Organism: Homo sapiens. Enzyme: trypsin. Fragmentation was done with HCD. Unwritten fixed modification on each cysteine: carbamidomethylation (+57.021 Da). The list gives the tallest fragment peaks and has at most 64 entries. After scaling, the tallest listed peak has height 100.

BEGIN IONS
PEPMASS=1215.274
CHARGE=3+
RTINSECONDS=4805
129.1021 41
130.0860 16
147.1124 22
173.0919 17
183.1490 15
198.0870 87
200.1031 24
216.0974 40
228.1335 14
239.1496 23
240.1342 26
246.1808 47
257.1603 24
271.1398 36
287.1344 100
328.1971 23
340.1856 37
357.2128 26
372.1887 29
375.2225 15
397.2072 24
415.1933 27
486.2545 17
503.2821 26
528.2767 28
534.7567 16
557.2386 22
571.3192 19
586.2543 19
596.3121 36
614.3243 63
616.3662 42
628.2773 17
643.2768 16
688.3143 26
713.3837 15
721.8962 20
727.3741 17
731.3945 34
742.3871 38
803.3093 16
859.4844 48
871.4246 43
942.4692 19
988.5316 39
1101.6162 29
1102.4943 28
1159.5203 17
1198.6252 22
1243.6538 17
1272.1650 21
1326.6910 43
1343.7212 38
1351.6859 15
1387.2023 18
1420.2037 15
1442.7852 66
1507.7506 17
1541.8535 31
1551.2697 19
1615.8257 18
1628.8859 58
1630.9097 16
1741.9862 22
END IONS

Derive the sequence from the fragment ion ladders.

Precursor m/z 1215.274, charge 3+, neutral mass 3642.800 Da.

y-ion ladder, read starting at the C-terminus, from H2O plus a proton (19.018):
y1 147.1124: +128.0946 = K
y2 246.1808: +99.0684 = V
y3 375.2225: +129.0417 = E
y4 503.2821: +128.0596 = Q
y5 616.3662: +113.0841 = L/I
y6 731.3945: +115.0283 = D
y7 859.4844: +128.0899 = K
y8 988.5316: +129.0472 = E
y9 1101.6162: +113.0846 = L/I
y11 1343.7212: +242.1050 = maybe N + Q; order not shown
y12 1442.7852: +99.0640 = V
y13 1541.8535: +99.0683 = V
y14 1628.8859: +87.0324 = S
y15 1741.9862: +113.1003 = L/I
Going from the last y ion to the whole peptide (MH+): 1901.82 = a gap that this step does not resolve

For the b series, read from the N-terminus and start from a proton (1.007):
b2 216.0974: +215.0901 = maybe N + T, or Q + S; order not shown
b3 287.1344: +71.0370 = A
b4 415.1933: +128.0589 = Q
b6 614.3243: +199.1310 = maybe A + K; order not shown
b7 742.3871: +128.0628 = Q
b8 871.4246: +129.0375 = E
b9 942.4692: +71.0446 = A
b10 1102.4943: +160.0251 = C(+57.02)
b11 1159.5203: +57.0260 = G

The complement of y 1741.9862 lies 743.31 from b 1159.5203: a gap that this step does not resolve

The steps fix [215.0901]AQ[199.1310]QEACG[743.31]LSVV[242.1050]LEKDLQEVK, where a mass stands for residues that they leave open. L = Leu or Ile.

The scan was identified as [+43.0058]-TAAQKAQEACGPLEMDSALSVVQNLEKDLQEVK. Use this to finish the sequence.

215.0901: [+43.0058]-TA, 215.091 by calculation
199.1310: KA, 199.132 by calculation
743.31: PLEMDSA, 743.316 by calculation
242.1050: QN, 242.102 by calculation
The peptide's calculated mass is 3642.787 Da.

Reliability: secure
What each peak is:
y1-H2O: 129.1021
y1-NH3: 130.0860
y1: 147.1124
b2-H2O: 198.0870
AQ internal: 200.1031
b2: 216.0974
VQ internal: 228.1335
y2: 246.1808
QK internal: 257.1603
AAQ internal: 271.1398
b3: 287.1344
AQK internal: 328.1971
PLE internal: 340.1856
y3-H2O: 357.2128
y3: 375.2225
GPLE internal: 397.2072
b4: 415.1933
y4-NH3: 486.2545
y4: 503.2821
PLEMD internal: 586.2543
b6-H2O: 596.3121
b6: 614.3243
y5: 616.3662
y6-H2O: 713.3837
y12++: 721.8962
y6: 731.3945
b7: 742.3871
y7: 859.4844
b8: 871.4246
b9: 942.4692
y8: 988.5316
y9: 1101.6162
b10: 1102.4943
b11: 1159.5203
y10-NH3: 1198.6252
y11-NH3: 1326.6910
y11: 1343.7212
y24++: 1351.6859
y25++: 1387.2023
y12: 1442.7852
y13: 1541.8535
y28++: 1551.2697
y14: 1628.8859
y15: 1741.9862